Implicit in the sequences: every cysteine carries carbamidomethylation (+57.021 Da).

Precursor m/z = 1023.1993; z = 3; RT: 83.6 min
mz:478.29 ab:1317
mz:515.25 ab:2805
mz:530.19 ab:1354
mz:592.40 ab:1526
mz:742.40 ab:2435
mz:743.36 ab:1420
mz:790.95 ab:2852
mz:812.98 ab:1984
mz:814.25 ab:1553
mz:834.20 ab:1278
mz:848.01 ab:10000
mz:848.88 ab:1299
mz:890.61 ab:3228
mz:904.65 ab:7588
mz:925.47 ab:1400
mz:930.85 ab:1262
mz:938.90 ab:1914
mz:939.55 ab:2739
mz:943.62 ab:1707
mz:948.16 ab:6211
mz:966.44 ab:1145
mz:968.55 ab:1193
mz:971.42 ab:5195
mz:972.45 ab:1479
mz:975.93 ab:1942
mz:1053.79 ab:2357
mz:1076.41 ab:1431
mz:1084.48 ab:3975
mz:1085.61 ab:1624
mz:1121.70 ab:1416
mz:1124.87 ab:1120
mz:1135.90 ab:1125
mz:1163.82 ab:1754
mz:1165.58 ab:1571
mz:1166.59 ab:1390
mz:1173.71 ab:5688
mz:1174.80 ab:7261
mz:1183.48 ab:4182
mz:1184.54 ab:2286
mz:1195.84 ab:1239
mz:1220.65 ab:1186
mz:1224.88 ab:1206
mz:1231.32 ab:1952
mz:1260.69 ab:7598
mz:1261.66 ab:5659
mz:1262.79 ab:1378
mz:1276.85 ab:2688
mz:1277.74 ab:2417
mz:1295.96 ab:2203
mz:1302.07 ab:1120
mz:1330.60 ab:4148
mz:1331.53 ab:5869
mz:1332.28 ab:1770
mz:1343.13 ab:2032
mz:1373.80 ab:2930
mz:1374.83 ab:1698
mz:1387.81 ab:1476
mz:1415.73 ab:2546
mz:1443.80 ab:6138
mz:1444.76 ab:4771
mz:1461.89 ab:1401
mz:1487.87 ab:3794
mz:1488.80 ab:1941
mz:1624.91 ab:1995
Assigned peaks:
  478.29 y4
  530.19 b4
  592.40 b10++
  790.95 b13++
  812.98 y14++
  848.01 b14++
  904.65 b15++
  948.16 b16++
  971.42 b8
  972.45 b8 13C
  1053.79 b18++
  1084.48 b9
  1085.61 b9 13C
  1165.58 b10-H2O or b20-H2O++
  1173.71 y10
  1174.80 b20++
  1183.48 b10
  1184.54 b10 13C
  1220.65 y21++
  1231.32 b21++
  1260.69 y11
  1261.66 y11 13C
  1295.96 b22++
  1330.60 b11
  1331.53 b23++
  1373.80 y12
  1374.83 y12 13C
  1387.81 b24++
  1415.73 a12
  1443.80 b12
  1444.76 b12 13C
  1487.87 y13
  1488.80 y13 13C
  1624.91 y14
Peptide call: (fo)-DRDDVNVEIVFLHNISPNLELEALFK
Estimated confidence: 0.65

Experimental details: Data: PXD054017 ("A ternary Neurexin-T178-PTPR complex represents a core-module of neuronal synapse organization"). The study covers Mus musculus and Rattus norvegicus. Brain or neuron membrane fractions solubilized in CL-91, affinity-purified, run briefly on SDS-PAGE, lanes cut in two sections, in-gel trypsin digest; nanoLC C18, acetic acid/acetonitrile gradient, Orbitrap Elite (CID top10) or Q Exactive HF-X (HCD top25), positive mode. Conditions of this sample: material: brain membrane fraction; treatment: affinity purification with anti-NRX1-3; method: Orbitrap Elite, CID top10. Proteins were cut into peptides with trypsin. MS/MS fragmentation: CID. Low-resolution MS/MS; allow 0.5 m/z on fragment masses.